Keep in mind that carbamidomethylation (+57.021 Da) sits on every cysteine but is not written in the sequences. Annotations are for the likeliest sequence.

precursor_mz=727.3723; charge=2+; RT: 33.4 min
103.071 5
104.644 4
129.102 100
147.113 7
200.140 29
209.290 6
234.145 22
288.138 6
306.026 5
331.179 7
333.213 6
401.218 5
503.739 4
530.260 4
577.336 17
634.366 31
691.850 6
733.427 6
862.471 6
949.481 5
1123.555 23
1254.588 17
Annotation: y1 +K = 147.113, y2 +S = 234.145, y3 +V = 333.213, y5 +PF = 577.336, y6 +G = 634.366, y7 +V = 733.427, y8 +E = 862.471, y9 +S = 949.481, y11 +SS = 1123.555, y12 +M = 1254.588, y13^2 +K = 691.850, b2 +AK = 200.140, b3 +M = 331.179, y1-18 = 129.102, int. VGPF = 401.218
Match: AKMSSSEVGPFVSK
Probability correct: 0.99
Modified residues: none; Chemical formula: C63H104N16O21S; Calculated monoisotopic mass: 1452.7283 Da; Precursor mass error: +1.2 ppm; Explained intensity: 90%; Cleavages seen: 11 of 13; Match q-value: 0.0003; Species: Homo sapiens

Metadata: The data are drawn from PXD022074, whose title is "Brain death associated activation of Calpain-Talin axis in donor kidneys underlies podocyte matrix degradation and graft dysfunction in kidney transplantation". The biological source of the sample is Homo sapiens. Sample details: run type: fraction series; material: kidney cortex biopsy, pooled; fraction: gel slice 18. Enzymatic digestion was performed using trypsin. For these measurements the instrument was Q Exactive HF.